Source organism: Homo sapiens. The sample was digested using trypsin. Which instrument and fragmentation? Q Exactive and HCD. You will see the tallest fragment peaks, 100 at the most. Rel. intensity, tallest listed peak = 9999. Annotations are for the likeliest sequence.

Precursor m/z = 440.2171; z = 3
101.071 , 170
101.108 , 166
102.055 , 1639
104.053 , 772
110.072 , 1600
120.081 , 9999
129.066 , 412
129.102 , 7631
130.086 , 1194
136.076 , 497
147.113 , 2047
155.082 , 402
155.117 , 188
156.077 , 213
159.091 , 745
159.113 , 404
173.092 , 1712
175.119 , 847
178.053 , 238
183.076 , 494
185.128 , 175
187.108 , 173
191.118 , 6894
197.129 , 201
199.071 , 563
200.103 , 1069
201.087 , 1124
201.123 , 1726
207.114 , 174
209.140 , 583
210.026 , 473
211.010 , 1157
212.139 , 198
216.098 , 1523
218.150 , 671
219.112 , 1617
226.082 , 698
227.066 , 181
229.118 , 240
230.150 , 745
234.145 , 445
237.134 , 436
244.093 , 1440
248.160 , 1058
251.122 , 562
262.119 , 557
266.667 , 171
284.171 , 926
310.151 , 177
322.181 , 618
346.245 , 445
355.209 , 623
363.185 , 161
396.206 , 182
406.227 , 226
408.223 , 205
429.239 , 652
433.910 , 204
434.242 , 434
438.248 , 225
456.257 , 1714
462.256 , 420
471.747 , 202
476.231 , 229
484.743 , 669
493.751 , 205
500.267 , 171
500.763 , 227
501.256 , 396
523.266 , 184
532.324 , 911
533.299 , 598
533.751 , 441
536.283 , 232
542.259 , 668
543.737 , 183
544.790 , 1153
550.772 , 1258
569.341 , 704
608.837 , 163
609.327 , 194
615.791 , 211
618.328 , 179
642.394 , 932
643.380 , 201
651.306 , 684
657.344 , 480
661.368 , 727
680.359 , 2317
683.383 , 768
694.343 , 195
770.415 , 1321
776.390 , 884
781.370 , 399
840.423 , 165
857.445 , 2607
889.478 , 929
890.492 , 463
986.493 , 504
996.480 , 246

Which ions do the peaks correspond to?
y1 +K (147.113) | y2 +H (284.171) | y3 +A (355.209) | y4 +T (456.257) | y5 +L (569.341) | y6 +N (683.383) | y7 +S (770.415) | y8 +S (857.445) | y9 +E (986.493) | y9++ (493.751) | y10++ +N (550.772) | b2 +AF (219.112) | y1-H2O (129.102) | y1-NH3 (130.086) | y4-H2O (438.248) | y8-NH3 (840.423) | y9-H2O++ (484.743) | y10-NH3++ (542.259) | y11-NH3++ (615.791) | a2 (191.118) | int(TA-H2O) (155.082) | int(TA) (173.092) | int(NE-CO) (216.098) | int(NE-H2O) (226.082) | int(NE) (244.093) | int(FN) (262.119) | int(TAH) (310.151) | imm(K) (101.108) | imm(E) (102.055) | imm(H) (110.072) | imm(F) (120.081)

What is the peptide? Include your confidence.
AFNESSNLTAHK - 0.99

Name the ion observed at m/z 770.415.
At m/z 770.415: y7, corresponding to the last 7 residues (SNLTAHK), charge 1+.

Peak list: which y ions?
y1, y2, y3, y4, y5, y6, y7, y8, y9 and y10.

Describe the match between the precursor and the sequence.
The m/z calculates to 440.2177, so the error is -1.4 ppm.

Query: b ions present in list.
b2.